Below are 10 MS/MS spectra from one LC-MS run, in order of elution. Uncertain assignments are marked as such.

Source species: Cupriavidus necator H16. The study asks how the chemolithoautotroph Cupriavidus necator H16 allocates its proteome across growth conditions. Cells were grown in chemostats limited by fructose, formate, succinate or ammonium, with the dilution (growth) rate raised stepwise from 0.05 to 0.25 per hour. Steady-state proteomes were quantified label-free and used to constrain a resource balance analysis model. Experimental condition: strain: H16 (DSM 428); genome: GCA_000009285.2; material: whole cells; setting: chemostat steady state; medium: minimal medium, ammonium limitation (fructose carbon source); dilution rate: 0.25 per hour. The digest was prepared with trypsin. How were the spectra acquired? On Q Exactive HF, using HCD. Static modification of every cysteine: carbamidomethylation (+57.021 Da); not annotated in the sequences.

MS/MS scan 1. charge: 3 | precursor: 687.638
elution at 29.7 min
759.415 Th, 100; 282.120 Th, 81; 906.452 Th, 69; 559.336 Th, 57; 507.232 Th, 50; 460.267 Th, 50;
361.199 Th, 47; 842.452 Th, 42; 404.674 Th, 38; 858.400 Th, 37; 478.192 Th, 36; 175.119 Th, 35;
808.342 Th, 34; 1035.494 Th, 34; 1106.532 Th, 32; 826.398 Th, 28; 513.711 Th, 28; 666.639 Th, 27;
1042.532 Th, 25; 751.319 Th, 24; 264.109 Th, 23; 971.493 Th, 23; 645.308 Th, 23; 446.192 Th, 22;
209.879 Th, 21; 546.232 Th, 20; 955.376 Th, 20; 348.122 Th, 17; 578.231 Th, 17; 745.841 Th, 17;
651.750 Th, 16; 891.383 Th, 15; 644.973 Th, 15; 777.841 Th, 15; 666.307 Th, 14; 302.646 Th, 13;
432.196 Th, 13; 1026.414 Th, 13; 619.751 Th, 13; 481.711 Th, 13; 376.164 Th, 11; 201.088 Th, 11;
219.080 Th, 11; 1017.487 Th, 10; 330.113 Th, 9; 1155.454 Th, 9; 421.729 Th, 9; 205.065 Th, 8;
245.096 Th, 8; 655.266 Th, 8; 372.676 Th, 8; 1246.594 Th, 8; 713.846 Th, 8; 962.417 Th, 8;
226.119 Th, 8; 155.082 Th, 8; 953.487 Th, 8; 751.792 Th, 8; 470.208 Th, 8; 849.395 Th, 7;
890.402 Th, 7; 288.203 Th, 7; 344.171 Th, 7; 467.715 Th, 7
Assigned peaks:
- PG internal, 155.082
- y1, 175.119
- AE internal, 201.088
- M(+15.99)A internal, 219.080
- PGA internal, 226.119
- b3-H2O, 264.109
- b3, 282.120
- b7++, 302.646
- AEM(+15.99)-H2O internal, 330.113
- y2-NH3, 344.171
- AEM(+15.99) internal, 348.122
- y2, 361.199
- y3, 460.267
- b10++, 478.192
- b6, 507.232
- b11++, 513.711
- y4, 559.336
- b12++, 578.231
- b13++, 651.750
- p-CH4SO+++, 666.307
- p-CH4SO+++ M+1, 666.639
- y13-CH4SO++, 745.841
- b15++, 751.792
- y6, 759.415
- y13++, 777.841
- y7-CH4SO, 842.452
- y16-CH4SO++, 858.400
- y16++, 890.402
- y7, 906.452
- b10, 955.376
- y8-CH4SO, 971.493
- y8-H2O, 1017.487
- b11, 1026.414
- y8, 1035.494
- y9-CH4SO, 1042.532
- y9, 1106.532
- b12, 1155.454
Plausible peptides: {"SGHPGAPM(+31.99)GMAEM(+15.99)AEVVWR": "tentative, 45%", "SGHPGAPMGM(+31.99)AEM(+15.99)AEVVWR": "tentative, 40%"}
These differ only in where the modification sits.
Organism: Cupriavidus necator

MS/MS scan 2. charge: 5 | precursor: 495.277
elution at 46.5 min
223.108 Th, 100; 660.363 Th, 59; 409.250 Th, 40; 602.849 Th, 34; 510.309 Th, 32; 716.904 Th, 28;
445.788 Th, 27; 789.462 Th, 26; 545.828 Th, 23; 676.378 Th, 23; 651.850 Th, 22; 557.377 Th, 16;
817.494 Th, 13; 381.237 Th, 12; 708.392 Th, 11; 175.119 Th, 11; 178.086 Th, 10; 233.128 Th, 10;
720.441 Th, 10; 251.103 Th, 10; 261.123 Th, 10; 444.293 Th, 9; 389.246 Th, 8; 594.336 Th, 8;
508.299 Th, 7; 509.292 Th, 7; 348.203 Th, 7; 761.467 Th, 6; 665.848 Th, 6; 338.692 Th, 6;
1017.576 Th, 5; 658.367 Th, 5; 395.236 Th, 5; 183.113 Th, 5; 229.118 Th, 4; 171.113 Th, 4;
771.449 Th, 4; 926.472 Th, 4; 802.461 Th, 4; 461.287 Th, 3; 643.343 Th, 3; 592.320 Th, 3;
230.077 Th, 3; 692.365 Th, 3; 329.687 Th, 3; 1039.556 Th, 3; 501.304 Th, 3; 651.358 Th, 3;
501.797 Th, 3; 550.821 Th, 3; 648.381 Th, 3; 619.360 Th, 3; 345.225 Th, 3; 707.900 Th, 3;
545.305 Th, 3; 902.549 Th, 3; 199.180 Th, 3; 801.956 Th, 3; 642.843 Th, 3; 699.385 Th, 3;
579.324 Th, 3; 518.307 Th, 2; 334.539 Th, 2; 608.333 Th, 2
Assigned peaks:
- IG internal, 171.113
- y1, 175.119
- a2, 223.108
- LD internal, 229.118
- DN internal, 230.077
- YP-CO internal, 233.128
- b2, 251.103
- YP internal, 261.123
- PIH internal, 348.203
- y6++, 389.246
- y7++, 445.788
- PIHI internal, 461.287
- y8-H2O++, 501.304
- y8-NH3++, 501.797
- y4, 508.299
- y8++, 510.309
- PIHIG internal, 518.307
- y9++, 545.828
- y10-NH3++, 594.336
- y10++, 602.849
- PIHIGT internal, 619.360
- y11-H2O++, 651.358
- y11-NH3++, 651.850
- y11++, 660.363
- y12-H2O++, 707.900
- y12-NH3++, 708.392
- y12++, 716.904
- y14++, 801.956
- y14++ M+1, 802.461
- b9, 926.472
- b10, 1039.556
Plausible peptides: {"SYPIHIGTGLLDNAELLRPHVR as its M+1 isotope": "firm, 99%"}
Backbone bonds with an ion: 12 of 21; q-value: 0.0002; Organism: Cupriavidus necator

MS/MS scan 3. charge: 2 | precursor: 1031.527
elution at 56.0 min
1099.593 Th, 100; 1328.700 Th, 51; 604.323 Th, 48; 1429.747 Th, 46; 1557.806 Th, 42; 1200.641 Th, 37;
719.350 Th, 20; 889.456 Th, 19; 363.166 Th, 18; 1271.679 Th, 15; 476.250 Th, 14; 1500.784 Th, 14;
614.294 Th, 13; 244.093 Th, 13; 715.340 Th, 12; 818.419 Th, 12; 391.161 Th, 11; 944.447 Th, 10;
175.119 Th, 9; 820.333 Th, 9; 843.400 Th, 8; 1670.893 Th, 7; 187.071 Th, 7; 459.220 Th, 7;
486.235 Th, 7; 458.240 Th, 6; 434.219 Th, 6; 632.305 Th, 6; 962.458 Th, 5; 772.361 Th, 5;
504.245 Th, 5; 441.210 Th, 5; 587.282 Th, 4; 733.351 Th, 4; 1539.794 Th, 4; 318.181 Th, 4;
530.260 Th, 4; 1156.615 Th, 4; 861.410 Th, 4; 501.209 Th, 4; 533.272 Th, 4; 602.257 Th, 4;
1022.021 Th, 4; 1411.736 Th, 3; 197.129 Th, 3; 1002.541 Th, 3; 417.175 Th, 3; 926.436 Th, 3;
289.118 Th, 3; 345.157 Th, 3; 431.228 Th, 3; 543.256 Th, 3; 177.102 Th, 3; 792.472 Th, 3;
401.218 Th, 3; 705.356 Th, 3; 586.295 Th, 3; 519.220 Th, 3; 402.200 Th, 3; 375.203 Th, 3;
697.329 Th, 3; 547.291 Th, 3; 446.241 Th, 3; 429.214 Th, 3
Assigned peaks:
- y1, 175.119
- b2, 187.071
- b3, 244.093
- GFL internal, 318.181
- a4, 363.166
- GFLG internal, 375.203
- b4, 391.161
- y3, 434.219
- a5, 476.250
- b5-H2O, 486.235
- b5, 504.245
- b6-H2O, 543.256
- y5, 604.323
- b7-H2O, 614.294
- b7, 632.305
- a8, 705.356
- b8-H2O, 715.340
- y6, 719.350
- b8, 733.351
- b9-H2O, 772.361
- y7, 818.419
- b10-H2O, 843.400
- b10, 861.410
- y8, 889.456
- b11-H2O, 944.447
- b11, 962.458
- y9, 1002.541
- p-H2O++, 1022.021
- y10, 1099.593
- y11, 1200.641
- y12, 1271.679
- y13, 1328.700
- y14-H2O, 1411.736
- y14, 1429.747
- y15, 1500.784
- y16-H2O, 1539.794
- y16, 1557.806
- y17, 1670.893
Plausible peptides: {"GEGFLGATGATPIAVDGLCVR as its M+1 isotope": "firm, 99%"}
Backbone bonds with an ion: 17 of 20; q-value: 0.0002; Organism: Cupriavidus necator

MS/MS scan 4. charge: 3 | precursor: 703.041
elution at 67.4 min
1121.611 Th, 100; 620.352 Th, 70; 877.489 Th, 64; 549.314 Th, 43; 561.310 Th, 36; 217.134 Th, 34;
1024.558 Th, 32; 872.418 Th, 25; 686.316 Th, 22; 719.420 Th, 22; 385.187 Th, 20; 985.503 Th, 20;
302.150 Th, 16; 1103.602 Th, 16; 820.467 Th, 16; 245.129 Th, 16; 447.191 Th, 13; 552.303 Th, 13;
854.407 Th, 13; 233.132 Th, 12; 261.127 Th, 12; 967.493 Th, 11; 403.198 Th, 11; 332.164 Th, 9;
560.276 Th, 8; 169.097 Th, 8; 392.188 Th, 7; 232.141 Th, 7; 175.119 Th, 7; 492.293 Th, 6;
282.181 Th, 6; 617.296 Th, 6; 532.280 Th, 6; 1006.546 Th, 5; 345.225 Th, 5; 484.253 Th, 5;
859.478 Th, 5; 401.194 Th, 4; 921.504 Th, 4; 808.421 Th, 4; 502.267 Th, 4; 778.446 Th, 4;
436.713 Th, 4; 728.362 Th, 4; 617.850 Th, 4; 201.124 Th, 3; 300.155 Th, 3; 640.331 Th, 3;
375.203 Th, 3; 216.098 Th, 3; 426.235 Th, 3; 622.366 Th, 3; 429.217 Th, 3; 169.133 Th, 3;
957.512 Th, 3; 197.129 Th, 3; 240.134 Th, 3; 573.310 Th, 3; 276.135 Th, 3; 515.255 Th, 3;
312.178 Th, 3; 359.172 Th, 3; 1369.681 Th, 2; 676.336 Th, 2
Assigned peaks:
- PA internal, 169.097
- y1, 175.119
- b2-CH4SO, 197.129
- TV internal, 201.124
- PF-CO internal, 217.134
- y2, 232.141
- a2, 233.132
- PF internal, 245.129
- b2, 261.127
- AGF internal, 276.135
- PAL internal, 282.181
- LAD internal, 300.155
- PFG internal, 302.150
- b3, 332.164
- y3, 345.225
- VAGF internal, 375.203
- PFGT internal, 403.198
- b4, 447.191
- y4, 492.293
- PFGTV internal, 502.267
- a5, 532.280
- y5, 549.314
- y11-H2O++, 552.303
- b5, 560.276
- y11++, 561.310
- b6, 617.296
- y12++, 617.850
- y6, 620.352
- b7-CH4SO, 640.331
- b7-H2O, 686.316
- y7, 719.420
- b9-CH4SO, 808.421
- y8, 820.467
- b9-H2O, 854.407
- y9-H2O, 859.478
- b9, 872.418
- y9, 877.489
- b10-CH4SO, 921.504
- a10, 957.512
- b10-H2O, 967.493
- b10, 985.503
- y10-H2O, 1006.546
- y10, 1024.558
- y11-H2O, 1103.602
- y11, 1121.611
- b14-H2O, 1369.681
Plausible peptides: {"M(+15.99)LADLGSPALPFGTVAGFIGR as its M+1 isotope": "firm, 99%"}
Backbone bonds with an ion: 17 of 20; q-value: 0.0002; Organism: Cupriavidus necator

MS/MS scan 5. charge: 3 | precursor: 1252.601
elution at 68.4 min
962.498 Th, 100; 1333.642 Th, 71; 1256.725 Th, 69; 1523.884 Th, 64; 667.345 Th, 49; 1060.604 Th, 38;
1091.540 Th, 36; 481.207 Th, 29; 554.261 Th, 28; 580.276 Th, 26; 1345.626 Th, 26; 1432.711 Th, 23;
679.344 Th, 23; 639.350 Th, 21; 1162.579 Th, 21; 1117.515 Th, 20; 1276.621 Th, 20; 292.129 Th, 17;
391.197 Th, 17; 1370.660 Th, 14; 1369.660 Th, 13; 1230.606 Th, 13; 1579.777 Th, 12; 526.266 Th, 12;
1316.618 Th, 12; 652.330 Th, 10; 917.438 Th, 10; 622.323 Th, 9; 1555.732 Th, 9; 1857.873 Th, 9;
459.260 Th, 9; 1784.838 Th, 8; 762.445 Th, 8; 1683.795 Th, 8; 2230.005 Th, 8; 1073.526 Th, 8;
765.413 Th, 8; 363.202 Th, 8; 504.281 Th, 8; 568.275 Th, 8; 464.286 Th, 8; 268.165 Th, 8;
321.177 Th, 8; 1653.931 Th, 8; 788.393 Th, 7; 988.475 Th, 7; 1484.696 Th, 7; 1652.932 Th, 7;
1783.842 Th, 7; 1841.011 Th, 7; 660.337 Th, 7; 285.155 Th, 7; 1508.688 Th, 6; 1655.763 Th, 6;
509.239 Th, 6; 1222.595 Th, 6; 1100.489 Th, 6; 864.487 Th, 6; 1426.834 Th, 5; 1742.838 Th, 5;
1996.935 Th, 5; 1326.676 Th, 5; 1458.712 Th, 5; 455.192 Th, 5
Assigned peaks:
- b3, 292.129
- y3, 321.177
- a4, 363.202
- b4, 391.197
- y4, 481.207
- a5, 526.266
- b5, 554.261
- y5, 580.276
- a6, 639.350
- PLNTAY internal, 660.337
- b6, 667.345
- y6, 679.344
- y9, 962.498
- y10-H2O, 1073.526
- y10, 1091.540
- y11, 1162.579
- y12, 1276.621
- y13-NH3, 1316.618
- b12, 1326.676
- y13, 1333.642
- y14, 1432.711
- y15, 1579.777
- y16, 1742.838
- b16, 1784.838
- y17, 1857.873
Plausible peptides: {"AGYVYLPLNTAYQ(+0.98)EAEIDYFVGNAEPSVVVCSSK as its M+1 isotope": "fair, 65%", "AGYVYLPLN(+0.98)TAYQEAEIDYFVGNAEPSVVVCSSK as its M+1 isotope": "speculative, 20%"}

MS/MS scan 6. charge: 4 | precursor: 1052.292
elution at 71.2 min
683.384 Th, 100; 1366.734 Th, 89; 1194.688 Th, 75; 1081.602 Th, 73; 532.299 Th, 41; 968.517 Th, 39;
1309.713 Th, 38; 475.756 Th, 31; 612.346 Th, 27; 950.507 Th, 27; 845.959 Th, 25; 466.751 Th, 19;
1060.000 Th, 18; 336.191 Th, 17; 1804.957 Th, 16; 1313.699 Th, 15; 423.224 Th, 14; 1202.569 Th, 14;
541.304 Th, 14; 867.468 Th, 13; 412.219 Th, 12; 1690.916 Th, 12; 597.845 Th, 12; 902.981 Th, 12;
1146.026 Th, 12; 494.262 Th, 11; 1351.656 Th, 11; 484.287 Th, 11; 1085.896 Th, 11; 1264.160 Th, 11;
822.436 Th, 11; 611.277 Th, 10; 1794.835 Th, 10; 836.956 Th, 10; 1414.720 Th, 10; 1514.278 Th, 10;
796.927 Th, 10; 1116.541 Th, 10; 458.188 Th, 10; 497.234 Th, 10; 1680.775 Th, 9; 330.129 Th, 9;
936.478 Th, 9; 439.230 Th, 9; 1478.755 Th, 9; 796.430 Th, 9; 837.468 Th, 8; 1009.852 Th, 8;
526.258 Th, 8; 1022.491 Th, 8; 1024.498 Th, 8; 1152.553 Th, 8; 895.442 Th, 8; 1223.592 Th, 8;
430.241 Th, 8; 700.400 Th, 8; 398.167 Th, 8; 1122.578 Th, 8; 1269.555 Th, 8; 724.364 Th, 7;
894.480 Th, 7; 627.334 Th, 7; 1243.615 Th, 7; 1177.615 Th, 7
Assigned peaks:
- VDD internal, 330.129
- y3, 336.191
- N(+0.98)GPQ internal, 398.167
- PEGK internal, 412.219
- y4, 423.224
- PQVN internal, 439.230
- QVDD internal, 458.188
- b9-H2O++, 475.756
- b4, 484.287
- y5, 494.262
- b10-H2O++, 532.299
- b10++, 541.304
- b11++, 597.845
- b5, 612.346
- PSTLLN(+0.98) internal, 627.334
- b6, 683.384
- b15++, 796.430
- b15++ M+1, 796.927
- b16-H2O++, 836.956
- b16++, 845.959
- b8, 867.468
- b17++, 902.981
- b9-H2O, 950.507
- b9, 968.517
- b29+++, 1009.852
- b10, 1081.602
- y11, 1177.615
- b11, 1194.688
- b24++, 1264.160
- b12, 1309.713
- b25++, 1313.699
- b13, 1366.734
- b27++, 1414.720
- b28++, 1478.755
- b29++, 1514.278
- b16, 1690.916
- b17, 1804.957
Plausible peptides: {"RVEVQAPSTLLN(+0.98)GPQVNPEGKPDVVSDQAQVDDLLASLGF as its M+2 isotope": "good, 90%"}
Backbone bonds with an ion: 20 of 39; Organism: Cupriavidus necator

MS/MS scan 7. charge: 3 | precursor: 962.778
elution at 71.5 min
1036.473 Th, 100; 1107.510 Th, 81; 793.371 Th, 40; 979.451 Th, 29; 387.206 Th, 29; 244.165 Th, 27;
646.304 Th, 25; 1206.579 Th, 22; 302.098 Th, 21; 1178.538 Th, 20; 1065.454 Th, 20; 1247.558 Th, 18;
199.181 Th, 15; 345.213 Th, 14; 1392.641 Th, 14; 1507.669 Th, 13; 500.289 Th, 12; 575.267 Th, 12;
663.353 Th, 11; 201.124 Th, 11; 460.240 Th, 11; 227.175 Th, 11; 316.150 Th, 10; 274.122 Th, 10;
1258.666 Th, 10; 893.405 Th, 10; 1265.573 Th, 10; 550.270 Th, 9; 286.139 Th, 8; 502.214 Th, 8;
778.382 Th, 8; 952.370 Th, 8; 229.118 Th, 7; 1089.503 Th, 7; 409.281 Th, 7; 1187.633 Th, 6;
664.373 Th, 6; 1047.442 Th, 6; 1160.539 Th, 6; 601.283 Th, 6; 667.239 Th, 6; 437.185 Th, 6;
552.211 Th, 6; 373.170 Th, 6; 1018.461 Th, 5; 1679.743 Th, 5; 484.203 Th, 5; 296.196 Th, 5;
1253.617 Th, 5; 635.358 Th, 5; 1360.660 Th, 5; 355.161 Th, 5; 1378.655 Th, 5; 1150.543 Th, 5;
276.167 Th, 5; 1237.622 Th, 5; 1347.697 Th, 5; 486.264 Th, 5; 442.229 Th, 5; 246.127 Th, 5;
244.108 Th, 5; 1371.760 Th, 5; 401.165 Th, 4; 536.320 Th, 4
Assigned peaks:
- a2, 199.181
- IS internal, 201.124
- b2, 227.175
- ID internal, 229.118
- GW internal, 244.108
- y2, 244.165
- IC-CO internal, 246.127
- IC internal, 274.122
- N(+0.98)GI internal, 286.139
- DGE internal, 302.098
- SID internal, 316.150
- y3, 345.213
- N(+0.98)GIS internal, 373.170
- b3, 387.206
- DN(+0.98)GI internal, 401.165
- CLY internal, 437.185
- y4-H2O, 442.229
- y4, 460.240
- b4, 500.289
- ICLY internal, 550.270
- CLYD internal, 552.211
- y5, 575.267
- a5, 635.358
- y6, 646.304
- b5, 663.353
- b6, 778.382
- y7, 793.371
- b7, 893.405
- y8, 979.451
- y9-H2O, 1018.461
- y9, 1036.473
- b9-H2O, 1047.442
- b9, 1065.454
- y10-H2O, 1089.503
- y10, 1107.510
- a10, 1150.543
- b10-H2O, 1160.539
- b10, 1178.538
- y11, 1206.579
- b11-H2O, 1247.558
- b11, 1265.573
- b12, 1378.655
- y13, 1392.641
- y14, 1507.669
- b15, 1679.743
Plausible peptides: {"LICLYDDN(+0.98)GISIDGEVAGWFADDTPK as its M+1 isotope": "good, 90%"}
Backbone bonds with an ion: 21 of 25

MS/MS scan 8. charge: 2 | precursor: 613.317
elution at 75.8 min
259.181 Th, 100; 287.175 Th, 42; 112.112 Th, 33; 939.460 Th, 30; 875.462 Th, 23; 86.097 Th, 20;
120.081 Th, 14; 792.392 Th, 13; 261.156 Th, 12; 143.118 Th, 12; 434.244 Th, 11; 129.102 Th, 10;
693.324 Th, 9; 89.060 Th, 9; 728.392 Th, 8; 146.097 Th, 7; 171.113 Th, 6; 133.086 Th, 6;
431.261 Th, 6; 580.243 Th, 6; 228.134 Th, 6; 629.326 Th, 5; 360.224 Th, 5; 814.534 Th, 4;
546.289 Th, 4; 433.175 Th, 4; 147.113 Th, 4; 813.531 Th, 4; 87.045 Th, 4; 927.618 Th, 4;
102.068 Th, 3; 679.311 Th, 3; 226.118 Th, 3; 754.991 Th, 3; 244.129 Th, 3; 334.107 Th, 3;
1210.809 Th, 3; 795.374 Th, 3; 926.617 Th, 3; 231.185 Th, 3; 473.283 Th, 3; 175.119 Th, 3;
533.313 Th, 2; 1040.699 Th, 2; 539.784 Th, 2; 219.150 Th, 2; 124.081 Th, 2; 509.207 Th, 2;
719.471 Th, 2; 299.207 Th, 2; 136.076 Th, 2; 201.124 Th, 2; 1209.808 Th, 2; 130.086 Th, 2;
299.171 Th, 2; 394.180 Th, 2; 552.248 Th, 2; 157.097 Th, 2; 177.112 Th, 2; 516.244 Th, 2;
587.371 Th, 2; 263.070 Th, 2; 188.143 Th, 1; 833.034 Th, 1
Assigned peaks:
- Imm-L/I, 86.097
- Imm-F, 120.081
- y1-H2O, 129.102
- y1-NH3, 130.086
- AV-CO internal, 143.118
- a1, 146.097
- y1, 147.113
- AV internal, 171.113
- y2-NH3, 244.129
- a2, 259.181
- y2, 261.156
- M(+15.99)D internal, 263.070
- b2, 287.175
- M(+15.99)DA internal, 334.107
- y3, 360.224
- FVM(+15.99) internal, 394.180
- y4, 431.261
- VM(+15.99)DA internal, 433.175
- b3, 434.244
- FVM(+15.99)D internal, 509.207
- b4, 533.313
- y5, 546.289
- y6-CH4SO, 629.326
- y6, 693.324
- y7-CH4SO, 728.392
- y7, 792.392
- b6, 795.374
- y8-CH4SO, 875.462
- y8, 939.460
Plausible peptides: {"(+26.02)-FLFVM(+15.99)DAVNK": "tentative, 60%"}

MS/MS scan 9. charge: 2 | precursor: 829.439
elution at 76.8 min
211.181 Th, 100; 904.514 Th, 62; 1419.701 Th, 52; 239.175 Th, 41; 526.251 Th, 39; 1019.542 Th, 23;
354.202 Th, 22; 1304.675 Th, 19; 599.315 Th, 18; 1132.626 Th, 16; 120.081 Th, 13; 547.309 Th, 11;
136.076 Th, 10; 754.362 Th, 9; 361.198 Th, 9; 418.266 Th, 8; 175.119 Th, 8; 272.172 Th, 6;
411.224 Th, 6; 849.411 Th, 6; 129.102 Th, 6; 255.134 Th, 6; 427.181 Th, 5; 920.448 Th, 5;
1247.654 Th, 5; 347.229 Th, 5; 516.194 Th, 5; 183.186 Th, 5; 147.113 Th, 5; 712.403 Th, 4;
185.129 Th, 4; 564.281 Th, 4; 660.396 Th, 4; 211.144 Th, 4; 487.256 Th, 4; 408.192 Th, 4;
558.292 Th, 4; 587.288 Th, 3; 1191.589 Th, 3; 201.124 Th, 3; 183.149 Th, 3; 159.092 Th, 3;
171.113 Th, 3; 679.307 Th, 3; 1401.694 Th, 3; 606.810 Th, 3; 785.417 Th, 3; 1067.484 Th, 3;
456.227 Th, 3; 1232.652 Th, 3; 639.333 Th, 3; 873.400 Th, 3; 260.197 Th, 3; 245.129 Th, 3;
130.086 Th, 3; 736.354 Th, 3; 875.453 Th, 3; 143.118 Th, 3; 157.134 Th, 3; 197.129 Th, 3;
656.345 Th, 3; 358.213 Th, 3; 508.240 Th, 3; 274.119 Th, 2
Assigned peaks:
- Imm-F, 120.081
- y1-H2O, 129.102
- y1-NH3, 130.086
- y1, 147.113
- SL internal, 201.124
- a2, 211.181
- b2, 239.175
- PF internal, 245.129
- y2, 260.197
- y3, 347.229
- b3, 354.202
- PFI internal, 358.213
- b4, 411.224
- y4, 418.266
- PFIE internal, 487.256
- b5-H2O, 508.240
- b5, 526.251
- y5, 547.309
- PFIEA internal, 558.292
- b6, 639.333
- y6, 660.396
- b7-H2O, 736.354
- b7, 754.362
- y8, 904.514
- y9, 1019.542
- y10, 1132.626
- y11, 1247.654
- y12, 1304.675
- y13-H2O, 1401.694
- y13, 1419.701
Plausible peptides: {"(+26.02)-VLDGDLDPFIEASLK": "fair, 70%"}

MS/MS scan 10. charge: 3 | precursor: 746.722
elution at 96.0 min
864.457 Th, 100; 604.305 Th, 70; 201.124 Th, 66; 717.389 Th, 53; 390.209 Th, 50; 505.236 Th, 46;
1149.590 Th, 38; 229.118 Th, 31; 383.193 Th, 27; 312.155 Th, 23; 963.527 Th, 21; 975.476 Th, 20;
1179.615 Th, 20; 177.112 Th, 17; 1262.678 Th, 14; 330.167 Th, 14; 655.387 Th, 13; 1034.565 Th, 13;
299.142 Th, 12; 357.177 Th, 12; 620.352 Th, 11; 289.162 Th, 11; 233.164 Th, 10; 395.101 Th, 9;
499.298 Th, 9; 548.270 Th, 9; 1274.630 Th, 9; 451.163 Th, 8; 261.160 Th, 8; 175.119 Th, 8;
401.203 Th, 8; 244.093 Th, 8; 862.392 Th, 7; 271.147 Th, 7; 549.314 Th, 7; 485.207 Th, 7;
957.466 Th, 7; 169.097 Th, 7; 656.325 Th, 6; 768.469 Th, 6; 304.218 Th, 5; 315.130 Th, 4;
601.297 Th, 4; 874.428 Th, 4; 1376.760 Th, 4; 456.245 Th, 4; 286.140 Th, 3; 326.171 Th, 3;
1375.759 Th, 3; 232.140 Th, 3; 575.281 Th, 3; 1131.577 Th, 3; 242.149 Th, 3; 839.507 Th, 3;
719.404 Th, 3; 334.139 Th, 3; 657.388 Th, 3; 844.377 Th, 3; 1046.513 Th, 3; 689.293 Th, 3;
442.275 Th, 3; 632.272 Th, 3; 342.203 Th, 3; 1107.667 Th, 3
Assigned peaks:
- y1, 175.119
- a2, 201.124
- b2, 229.118
- y2, 232.140
- FL-CO internal, 233.164
- QL internal, 242.149
- DQ internal, 244.093
- FL internal, 261.160
- DAV internal, 286.140
- y3, 289.162
- b3-H2O, 312.155
- ADQ internal, 315.130
- b3, 330.167
- FAD internal, 334.139
- LLD internal, 342.203
- DQL internal, 357.177
- b4-H2O, 383.193
- y4, 390.209
- b4, 401.203
- y5, 505.236
- b5, 548.270
- b6-H2O, 601.297
- y6, 604.305
- y7, 717.389
- b8-H2O, 844.377
- b8, 862.392
- y8, 864.457
- b9-H2O, 957.466
- y9, 963.527
- b9, 975.476
- y10, 1034.565
- y11-H2O, 1131.577
- y11, 1149.590
- y12, 1262.678
- b12, 1274.630
- y13, 1375.759
- y13 M+1, 1376.760
Plausible peptides: {"DITAFADQLLDAVFLVDTGGR as its M+1 isotope": "firm, 99%"}
Backbone bonds with an ion: 17 of 20; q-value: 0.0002; Organism: Cupriavidus necator